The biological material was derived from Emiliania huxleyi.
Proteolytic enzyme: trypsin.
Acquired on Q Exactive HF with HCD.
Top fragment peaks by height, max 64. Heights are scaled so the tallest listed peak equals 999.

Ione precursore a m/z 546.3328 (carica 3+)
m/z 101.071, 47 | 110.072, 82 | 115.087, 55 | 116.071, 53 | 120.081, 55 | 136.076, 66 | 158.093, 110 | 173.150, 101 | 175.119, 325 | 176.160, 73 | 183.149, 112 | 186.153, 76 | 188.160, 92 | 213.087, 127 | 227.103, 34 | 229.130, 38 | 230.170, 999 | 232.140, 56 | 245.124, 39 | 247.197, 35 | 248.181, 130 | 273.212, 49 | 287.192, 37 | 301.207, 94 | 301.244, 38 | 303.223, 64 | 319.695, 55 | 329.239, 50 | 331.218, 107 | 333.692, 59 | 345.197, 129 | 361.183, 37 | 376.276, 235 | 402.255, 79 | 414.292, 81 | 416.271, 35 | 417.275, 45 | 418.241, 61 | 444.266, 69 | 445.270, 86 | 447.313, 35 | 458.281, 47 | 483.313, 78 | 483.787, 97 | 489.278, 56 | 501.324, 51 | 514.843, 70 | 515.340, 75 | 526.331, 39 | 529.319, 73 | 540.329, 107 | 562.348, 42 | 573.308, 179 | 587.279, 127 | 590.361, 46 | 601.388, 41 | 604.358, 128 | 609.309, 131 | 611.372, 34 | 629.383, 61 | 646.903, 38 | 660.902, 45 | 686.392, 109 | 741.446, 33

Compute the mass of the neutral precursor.
The calculation (m/z − 1.00728) × 3 returns 1635.977 Da.

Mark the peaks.
175.119 y1 +R
514.843 y7^2
331.218 b1 +(+229.16)-T
609.309 b3 +YD
483.787 b4^2 +K(+229.16)
540.329 b5^2 +L
604.358 b6^2 +Q
660.902 b7^2 +L
158.093 y1-NH3
229.130 y2-NH3
303.223 a1
101.071 Q immonium
136.076 Y immonium
230.170 intact tag
515.340 y7^2 M+1

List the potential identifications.
(+229.16)-TYDK(+229.16)LQLAAR (prob. 0.99)

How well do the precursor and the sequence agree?
Using the theoretical m/z of 546.3311, one obtains an error of +3.2 ppm.

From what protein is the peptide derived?
Small ribosomal subunit protein uS2 (EHUX00137_LOCUS29396, R1E369), residues 54 to 63.

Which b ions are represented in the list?
b1, b3, b4, b5, b6 and b7.

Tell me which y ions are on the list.
y1 and y7.